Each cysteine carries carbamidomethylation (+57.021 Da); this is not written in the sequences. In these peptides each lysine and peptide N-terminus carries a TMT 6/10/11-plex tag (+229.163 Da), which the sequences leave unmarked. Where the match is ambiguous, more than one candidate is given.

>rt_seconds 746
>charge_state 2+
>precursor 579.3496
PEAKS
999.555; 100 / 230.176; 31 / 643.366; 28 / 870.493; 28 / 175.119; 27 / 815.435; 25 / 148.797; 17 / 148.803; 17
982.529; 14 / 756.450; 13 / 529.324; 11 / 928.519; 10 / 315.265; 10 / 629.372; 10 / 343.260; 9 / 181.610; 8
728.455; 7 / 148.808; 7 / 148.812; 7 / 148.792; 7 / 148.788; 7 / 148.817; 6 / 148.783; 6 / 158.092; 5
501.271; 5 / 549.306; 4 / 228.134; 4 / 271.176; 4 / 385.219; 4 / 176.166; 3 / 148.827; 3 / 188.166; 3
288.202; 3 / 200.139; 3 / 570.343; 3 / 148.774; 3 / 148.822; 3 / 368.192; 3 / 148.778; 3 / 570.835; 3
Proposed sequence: IGENINIR
P(correct): 99%
Theoretical neutral mass: 1156.6767 Da
Error: +6.8 ppm
Matched intensity: 40%
Bond coverage: 6 of 7
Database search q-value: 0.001
Protein match: Elongation factor Ts (tsf, P0A6P3)
Position in protein: 126-133
Protein's organism: Escherichia coli
Residues whose order the peaks leave open: G2-E3
Annotated peaks: 643.366 is b4 | 870.493 is b6 | 175.119 is y1 | 815.435 is y7 | 756.450 is b5 | 529.324 is b3 | 315.265 is a1 | 629.372 is y5 | 343.260 is b1 | 728.455 is a5 | 158.092 is y1-NH3 | 271.176 is y2-NH3 | 385.219 is y3-NH3 | 288.202 is y2 | 570.343 is precursor-H2O++ | 570.835 is precursor-NH3++

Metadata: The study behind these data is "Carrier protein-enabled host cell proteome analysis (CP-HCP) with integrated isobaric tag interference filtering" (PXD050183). The sample was taken from Escherichia coli. Conditions of this sample: strain: DH5-alpha; material: cell lysate digest; medium: LB broth. Peptides were produced with trypsin as the protease. The instrument was Orbitrap Fusion, and the fragmentation method was HCD.